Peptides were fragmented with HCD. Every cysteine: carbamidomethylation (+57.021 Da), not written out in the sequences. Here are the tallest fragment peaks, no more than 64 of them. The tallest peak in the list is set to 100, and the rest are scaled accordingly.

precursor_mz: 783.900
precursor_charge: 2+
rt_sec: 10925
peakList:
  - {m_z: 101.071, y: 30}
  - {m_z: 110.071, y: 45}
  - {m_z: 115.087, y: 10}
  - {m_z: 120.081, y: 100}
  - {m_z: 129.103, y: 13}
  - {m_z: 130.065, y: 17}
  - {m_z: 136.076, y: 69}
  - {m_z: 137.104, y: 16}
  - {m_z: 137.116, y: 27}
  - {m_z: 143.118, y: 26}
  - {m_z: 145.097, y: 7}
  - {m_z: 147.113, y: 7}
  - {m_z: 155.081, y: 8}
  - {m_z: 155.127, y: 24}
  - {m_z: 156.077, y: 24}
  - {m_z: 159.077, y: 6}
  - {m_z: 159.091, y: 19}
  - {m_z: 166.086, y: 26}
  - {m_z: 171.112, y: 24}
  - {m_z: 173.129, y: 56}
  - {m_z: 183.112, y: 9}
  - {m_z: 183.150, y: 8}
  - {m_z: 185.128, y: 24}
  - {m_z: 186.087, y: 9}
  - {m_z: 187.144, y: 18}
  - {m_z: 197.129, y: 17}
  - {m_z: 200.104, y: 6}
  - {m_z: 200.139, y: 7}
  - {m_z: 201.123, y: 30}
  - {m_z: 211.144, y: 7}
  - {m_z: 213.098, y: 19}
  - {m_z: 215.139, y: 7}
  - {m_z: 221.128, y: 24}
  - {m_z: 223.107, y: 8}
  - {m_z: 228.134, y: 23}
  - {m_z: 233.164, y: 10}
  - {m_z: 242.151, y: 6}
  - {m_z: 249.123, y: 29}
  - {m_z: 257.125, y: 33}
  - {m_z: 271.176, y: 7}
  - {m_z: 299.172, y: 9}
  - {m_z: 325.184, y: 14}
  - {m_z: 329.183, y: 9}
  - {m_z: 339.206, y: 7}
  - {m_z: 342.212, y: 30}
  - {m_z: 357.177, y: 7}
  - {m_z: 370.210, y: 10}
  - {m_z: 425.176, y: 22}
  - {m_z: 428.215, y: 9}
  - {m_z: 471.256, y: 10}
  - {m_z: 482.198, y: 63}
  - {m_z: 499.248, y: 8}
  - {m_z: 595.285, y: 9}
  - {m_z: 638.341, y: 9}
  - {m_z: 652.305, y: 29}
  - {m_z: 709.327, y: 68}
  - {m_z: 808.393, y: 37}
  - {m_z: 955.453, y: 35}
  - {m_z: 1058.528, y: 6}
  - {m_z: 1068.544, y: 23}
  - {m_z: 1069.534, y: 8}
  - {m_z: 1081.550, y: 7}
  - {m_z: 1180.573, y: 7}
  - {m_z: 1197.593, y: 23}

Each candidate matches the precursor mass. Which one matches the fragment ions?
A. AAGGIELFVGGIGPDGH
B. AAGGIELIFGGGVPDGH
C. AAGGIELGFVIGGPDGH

(A)

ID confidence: confident, 99%
Peaks accounted for: 120.081 [immonium F]; 709.327 [y8]; 482.198 [y5]; 110.071 [immonium H]; 808.393 [y9]; 955.453 [y10]; 257.125 [b4]; 342.212 [a5]; 652.305 [y7]; 143.118 [GI-CO internal]; 171.112 [GI internal]; 156.077 [y1]; 228.134 [GGI internal]; 1068.544 [y11]; 1197.593 [y12]; 425.176 [y4]; 213.098 [y2]; 325.184 [GIGP internal]; 370.210 [b5]; 471.256 [a6]; 115.087 [a2]; 299.172 [AGGI internal]; 186.087 [AGG internal]; 595.285 [y6]; 499.248 [b6]; 155.081 [GP internal]; 357.177 [GGIE internal]; 200.104 [b3]